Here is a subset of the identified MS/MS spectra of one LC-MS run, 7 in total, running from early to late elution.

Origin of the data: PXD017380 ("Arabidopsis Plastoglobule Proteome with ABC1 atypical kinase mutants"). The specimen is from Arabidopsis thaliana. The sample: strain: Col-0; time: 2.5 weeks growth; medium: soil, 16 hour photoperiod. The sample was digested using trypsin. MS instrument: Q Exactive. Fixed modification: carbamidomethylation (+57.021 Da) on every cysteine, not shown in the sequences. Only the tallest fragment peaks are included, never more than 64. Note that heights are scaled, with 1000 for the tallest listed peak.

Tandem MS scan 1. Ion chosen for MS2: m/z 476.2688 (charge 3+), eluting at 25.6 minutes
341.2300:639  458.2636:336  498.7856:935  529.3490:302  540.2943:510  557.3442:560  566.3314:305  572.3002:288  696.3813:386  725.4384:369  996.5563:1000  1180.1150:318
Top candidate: IGIM(+15.99)PGYIHKPGK (90%)
Peak assignments:
mz,ion
498.7856,y9++
566.3314,y5+
572.3002,y10++
696.3813,int PGYIHK
996.5563,y9+

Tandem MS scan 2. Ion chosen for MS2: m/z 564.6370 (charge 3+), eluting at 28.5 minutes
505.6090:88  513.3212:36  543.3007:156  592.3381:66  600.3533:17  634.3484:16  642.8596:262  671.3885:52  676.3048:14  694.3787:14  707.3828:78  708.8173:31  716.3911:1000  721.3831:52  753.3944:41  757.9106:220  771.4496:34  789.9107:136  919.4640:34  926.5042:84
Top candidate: LM(+15.99)FTTRPGTASPIQR (99%)
Peak assignments:
mz,ion
513.3212,y4+
592.3381,y11++
600.3533,y5+
634.3484,y12-NH3++
642.8596,y12++
671.3885,y6+
707.3828,y13-H2O++
716.3911,y13++
757.9106,y14-CH4SO++
789.9107,y14++
926.5042,y9+

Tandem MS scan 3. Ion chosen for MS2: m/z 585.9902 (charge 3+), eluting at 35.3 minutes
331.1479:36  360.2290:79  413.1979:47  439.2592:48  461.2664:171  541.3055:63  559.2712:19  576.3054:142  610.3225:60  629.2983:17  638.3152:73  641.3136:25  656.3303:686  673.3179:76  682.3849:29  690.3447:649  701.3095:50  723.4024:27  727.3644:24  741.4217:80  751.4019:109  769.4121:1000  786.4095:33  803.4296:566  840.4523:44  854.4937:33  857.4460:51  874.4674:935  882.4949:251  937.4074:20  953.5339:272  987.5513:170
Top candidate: KDSPLDIIAINDTGGVK (99%)
Peak assignments:
mz,ion
360.2290,y4+
439.2592,int PLDI
541.3055,b5+
559.2712,y6-NH3+
576.3054,y6+
638.3152,b6-H2O+
656.3303,b6+
673.3179,y7-NH3+
690.3447,y7+
741.4217,a7+
751.4019,b7-H2O+
769.4121,b7+
786.4095,y8-NH3+
803.4296,y8+
857.4460,y9-NH3+
874.4674,y9+
882.4949,b8+
953.5339,b9+
987.5513,y10+

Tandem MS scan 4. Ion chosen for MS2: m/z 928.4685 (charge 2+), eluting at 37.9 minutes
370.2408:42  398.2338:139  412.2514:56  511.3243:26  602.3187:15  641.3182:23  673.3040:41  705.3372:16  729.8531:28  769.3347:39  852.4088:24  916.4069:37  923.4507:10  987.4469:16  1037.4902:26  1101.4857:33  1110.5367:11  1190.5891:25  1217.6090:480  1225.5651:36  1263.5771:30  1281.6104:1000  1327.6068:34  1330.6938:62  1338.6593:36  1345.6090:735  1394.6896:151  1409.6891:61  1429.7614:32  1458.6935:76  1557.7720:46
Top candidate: AQVVIPFNAFGTM(+15.99)AM(+15.99)AR (90%)
Peak assignments:
mz,ion
398.2338,b4+
511.3243,b5+
673.3040,y12++
705.3372,y7-CH4SO+
729.8531,y13++
769.3347,y7+
852.4088,y8-CH4SO+
916.4069,y8+
923.4507,y9-CH4SO+
987.4469,y9+
1037.4902,y10-CH4SO+
1101.4857,y10+
1281.6104,y12-CH4SO+
1327.6068,y12-H2O+
1345.6090,y12+
1394.6896,y13-CH4SO+
1458.6935,y13+
1557.7720,y14+

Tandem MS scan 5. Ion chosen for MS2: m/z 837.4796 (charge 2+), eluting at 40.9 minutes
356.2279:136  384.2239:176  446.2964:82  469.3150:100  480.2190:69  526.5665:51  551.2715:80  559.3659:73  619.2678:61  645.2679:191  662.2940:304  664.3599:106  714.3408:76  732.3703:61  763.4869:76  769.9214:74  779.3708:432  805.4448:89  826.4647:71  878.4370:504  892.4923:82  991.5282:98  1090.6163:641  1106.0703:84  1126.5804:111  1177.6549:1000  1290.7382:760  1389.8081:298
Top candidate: GVGAVISPTEGFLSIVK (90%)
Peak assignments:
mz,ion
356.2279,a5+
384.2239,b5+
446.2964,y4+
1090.6163,y10+
1177.6549,y11+
1290.7382,y12+
1389.8081,y13+

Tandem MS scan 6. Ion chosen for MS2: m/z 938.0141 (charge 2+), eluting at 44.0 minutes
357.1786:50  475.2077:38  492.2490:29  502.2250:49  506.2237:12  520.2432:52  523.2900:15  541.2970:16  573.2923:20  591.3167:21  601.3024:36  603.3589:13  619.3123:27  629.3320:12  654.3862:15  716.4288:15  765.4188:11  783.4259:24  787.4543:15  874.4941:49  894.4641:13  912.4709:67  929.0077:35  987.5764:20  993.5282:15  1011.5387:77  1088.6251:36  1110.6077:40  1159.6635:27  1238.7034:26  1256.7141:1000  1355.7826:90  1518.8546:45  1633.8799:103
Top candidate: QLDYVPATISALEEVVK (99%)
Peak assignments:
mz,ion
357.1786,b3+
492.2490,a4+
520.2432,b4+
541.2970,int PATISA
591.3167,a5+
601.3024,b5-H2O+
619.3123,b5+
716.4288,y6+
787.4543,y7+
874.4941,y8+
929.0077,parent-H2O++
987.5764,y9+
1088.6251,y10+
1159.6635,y11+
1238.7034,y12-H2O+
1256.7141,y12+
1355.7826,y13+
1518.8546,y14+
1633.8799,y15+

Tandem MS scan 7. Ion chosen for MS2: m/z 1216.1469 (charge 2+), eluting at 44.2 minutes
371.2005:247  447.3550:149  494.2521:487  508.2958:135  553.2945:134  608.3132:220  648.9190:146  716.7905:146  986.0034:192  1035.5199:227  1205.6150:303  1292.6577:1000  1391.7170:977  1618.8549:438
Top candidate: VGDVIESIQVVSGLENLANPSYK (90%)
Peak assignments:
mz,ion
371.2005,b4+
494.2521,y4+
608.3132,y5+
1035.5199,y9+
1205.6150,y11+
1292.6577,y12+
1391.7170,y13+
1618.8549,y15+